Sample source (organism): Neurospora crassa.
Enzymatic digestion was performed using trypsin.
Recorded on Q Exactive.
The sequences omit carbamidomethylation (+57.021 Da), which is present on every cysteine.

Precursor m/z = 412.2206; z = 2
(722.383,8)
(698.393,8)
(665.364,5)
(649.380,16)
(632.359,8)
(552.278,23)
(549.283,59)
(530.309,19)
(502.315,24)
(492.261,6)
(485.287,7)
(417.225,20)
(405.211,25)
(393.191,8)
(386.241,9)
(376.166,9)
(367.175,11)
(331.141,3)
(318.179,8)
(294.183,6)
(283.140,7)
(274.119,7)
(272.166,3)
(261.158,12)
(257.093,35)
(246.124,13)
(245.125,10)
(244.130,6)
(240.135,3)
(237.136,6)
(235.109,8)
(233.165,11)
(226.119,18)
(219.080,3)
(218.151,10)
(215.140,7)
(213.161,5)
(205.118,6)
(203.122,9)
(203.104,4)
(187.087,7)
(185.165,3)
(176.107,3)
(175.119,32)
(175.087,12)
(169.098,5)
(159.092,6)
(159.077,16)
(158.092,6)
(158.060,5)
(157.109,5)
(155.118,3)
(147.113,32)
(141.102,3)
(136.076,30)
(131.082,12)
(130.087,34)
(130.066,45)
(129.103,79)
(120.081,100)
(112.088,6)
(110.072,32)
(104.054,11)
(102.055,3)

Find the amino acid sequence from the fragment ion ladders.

Precursor at m/z 412.2206 and 2+, hence neutral mass 822.427 Da.

y series, C-terminal end first, starting from the mass of water plus a proton (19.018):
y1 147.113: +128.095 = K
y2 261.158: +114.045 = N
y3 318.179: +57.021 = G
y4 405.211: +87.032 = S
y5 552.278: +147.067 = F
y6 665.364: +113.086 = L/I
y7 722.383: +57.019 = G
Step from the last y ion to MH+: 101.05 = T

The spectrum is assigned to TGLFSGNK, calculated mass 822.424 Da. The ladders do not distinguish L from I.

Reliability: 99%
Ion assignments: imm. F (120.081); y1-H2O (129.103); y1-NH3 (130.087); a2 (131.082); y1 (147.113); b2 (159.077); y2-NH3 (244.130); y2 (261.158); y3 (318.179); y4 (405.211); y5 (552.278); y6 (665.364); y7 (722.383)